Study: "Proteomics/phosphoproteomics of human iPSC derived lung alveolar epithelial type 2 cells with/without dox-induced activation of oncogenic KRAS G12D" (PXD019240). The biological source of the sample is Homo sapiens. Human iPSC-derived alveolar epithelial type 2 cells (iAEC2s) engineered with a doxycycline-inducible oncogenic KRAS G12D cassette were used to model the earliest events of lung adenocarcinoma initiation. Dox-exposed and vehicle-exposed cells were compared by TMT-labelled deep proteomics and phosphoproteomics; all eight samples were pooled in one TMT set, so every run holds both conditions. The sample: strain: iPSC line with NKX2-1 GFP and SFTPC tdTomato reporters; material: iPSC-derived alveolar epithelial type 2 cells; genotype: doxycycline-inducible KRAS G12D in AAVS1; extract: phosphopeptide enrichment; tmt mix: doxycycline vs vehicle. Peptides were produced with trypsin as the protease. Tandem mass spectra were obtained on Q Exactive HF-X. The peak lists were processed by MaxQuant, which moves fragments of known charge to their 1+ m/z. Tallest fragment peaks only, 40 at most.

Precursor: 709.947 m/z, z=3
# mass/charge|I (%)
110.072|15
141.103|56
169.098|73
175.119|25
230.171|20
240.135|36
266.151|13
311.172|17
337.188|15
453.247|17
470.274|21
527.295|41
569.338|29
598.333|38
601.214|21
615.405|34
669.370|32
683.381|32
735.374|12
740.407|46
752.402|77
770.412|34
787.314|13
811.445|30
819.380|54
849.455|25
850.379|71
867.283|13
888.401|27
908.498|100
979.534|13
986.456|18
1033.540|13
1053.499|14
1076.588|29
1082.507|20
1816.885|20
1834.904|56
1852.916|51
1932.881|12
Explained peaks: y(1) at 175.119 | y(7) at 819.380 | y(8)-H3PO4 at 888.401 | y(10)-H3PO4 at 1082.507 | b(3)-H3PO4 at 569.338 | b(4)-H3PO4 at 683.381 | b(5)-H3PO4 at 850.379 | tag ion at 230.171
Leading candidate: (+229.16)-RNS(+79.97)NS(+79.97)PPS(+79.97)PSSMNQR
Reliability: more likely than not
Other possibilities: none in contention